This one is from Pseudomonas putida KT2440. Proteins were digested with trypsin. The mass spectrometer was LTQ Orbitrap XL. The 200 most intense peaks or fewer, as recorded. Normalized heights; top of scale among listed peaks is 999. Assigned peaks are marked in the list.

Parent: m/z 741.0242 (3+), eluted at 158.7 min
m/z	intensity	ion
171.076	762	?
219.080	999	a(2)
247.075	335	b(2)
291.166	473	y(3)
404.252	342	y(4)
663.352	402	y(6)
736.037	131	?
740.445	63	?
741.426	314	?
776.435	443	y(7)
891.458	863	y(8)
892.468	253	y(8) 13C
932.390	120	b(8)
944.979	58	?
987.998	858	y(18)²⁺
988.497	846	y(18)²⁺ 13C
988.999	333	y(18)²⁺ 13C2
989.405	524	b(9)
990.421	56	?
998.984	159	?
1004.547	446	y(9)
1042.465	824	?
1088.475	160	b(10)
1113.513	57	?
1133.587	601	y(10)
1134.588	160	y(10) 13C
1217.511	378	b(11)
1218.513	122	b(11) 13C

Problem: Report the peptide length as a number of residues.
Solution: Residue count: 20.

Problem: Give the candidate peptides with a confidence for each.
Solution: DMSANREQGVEIDLC[Carbamidomethyl]VIGSK, probability 0.99